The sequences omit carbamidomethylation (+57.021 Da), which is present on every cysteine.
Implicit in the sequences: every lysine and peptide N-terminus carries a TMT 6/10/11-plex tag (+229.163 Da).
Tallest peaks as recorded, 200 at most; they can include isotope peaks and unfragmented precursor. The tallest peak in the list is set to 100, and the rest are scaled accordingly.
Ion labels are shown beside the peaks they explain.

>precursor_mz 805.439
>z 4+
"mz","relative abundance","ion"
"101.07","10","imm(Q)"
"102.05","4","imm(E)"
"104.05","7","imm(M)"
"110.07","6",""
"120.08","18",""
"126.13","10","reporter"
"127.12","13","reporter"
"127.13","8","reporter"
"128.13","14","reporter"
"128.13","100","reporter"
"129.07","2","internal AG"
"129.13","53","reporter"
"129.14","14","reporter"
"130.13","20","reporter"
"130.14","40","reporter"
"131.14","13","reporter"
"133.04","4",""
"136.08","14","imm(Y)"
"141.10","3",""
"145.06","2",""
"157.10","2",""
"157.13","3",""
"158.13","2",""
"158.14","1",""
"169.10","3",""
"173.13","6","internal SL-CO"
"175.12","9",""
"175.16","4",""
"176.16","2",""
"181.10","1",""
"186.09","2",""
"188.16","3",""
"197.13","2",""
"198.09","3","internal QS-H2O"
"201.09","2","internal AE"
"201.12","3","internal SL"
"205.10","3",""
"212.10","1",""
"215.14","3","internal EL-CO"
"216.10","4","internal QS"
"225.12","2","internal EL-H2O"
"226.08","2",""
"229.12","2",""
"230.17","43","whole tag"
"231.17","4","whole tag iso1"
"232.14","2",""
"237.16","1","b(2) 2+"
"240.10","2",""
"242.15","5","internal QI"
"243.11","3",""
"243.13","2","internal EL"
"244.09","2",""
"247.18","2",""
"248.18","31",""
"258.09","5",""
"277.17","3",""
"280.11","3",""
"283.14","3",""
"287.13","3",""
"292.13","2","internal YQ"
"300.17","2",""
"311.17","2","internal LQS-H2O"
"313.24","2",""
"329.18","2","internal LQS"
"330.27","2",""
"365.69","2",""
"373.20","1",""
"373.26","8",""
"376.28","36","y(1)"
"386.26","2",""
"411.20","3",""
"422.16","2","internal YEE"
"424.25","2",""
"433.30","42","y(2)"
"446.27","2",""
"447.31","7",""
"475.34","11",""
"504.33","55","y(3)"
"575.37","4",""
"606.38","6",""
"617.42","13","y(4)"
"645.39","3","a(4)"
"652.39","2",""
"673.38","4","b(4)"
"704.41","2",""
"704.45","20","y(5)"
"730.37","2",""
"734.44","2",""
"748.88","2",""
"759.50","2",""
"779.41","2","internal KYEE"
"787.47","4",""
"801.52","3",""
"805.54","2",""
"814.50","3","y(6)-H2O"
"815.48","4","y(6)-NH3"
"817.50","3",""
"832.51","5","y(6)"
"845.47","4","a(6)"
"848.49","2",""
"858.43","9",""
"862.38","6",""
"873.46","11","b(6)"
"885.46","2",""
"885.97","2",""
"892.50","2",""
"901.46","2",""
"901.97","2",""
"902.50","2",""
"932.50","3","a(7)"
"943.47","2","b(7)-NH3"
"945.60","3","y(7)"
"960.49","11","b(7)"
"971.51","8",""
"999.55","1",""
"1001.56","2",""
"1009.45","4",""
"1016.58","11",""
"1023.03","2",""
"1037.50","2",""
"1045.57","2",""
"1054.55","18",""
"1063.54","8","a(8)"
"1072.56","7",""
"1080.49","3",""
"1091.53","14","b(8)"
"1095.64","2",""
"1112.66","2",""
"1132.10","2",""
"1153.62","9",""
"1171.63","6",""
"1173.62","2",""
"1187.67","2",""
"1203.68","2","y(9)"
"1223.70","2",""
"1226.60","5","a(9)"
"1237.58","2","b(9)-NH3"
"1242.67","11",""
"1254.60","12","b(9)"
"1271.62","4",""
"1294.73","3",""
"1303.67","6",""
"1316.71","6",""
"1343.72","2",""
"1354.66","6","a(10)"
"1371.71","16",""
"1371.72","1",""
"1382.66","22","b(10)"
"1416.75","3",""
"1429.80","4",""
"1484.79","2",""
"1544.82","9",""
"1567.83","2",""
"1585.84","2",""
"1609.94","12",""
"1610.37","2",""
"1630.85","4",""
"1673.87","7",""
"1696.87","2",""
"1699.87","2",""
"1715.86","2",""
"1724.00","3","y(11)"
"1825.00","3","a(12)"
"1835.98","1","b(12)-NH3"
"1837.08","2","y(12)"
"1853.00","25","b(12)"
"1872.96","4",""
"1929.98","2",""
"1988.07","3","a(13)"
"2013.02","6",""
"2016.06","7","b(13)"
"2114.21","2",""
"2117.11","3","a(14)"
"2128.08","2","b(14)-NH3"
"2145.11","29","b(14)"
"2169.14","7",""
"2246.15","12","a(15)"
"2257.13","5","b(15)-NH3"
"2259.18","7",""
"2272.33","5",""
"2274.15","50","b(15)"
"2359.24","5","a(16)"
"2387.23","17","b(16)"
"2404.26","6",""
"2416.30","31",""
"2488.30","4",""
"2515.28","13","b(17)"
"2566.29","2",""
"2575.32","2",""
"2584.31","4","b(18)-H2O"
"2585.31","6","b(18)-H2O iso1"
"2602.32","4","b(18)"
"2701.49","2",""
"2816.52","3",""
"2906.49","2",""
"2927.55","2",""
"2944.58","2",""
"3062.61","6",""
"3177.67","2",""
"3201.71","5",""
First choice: SRAEAESMYQIKYEELQSLAGK
How sure: very high
Alternatives: nothing close
Chemical formula: C133[13C]12H235N32[15N]3O44S; Matched intensity: 63%; Cleavages seen: 18 of 21; Protein: Keratin, type II cytoskeletal 8 (KRT8, P05787); Residues: 274-295; Protein's organism: Homo sapiens; Observed mass: 3217.727 Da; Order not fixed by the main ion series: S1-R2, A3-E4, A5-E6

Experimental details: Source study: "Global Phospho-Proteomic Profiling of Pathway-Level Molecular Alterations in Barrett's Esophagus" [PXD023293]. Sample source (organism): Homo sapiens. Conditions of this sample: material: esophageal biopsy; multiplexed: Barrett's esophagus, paired adjacent normal and non-Barrett's control biopsies. The sample was digested using trypsin. The instrument was Q Exactive HF-X. Multiply charged fragments may be listed at their singly charged m/z, since the data were charge-deconvoluted.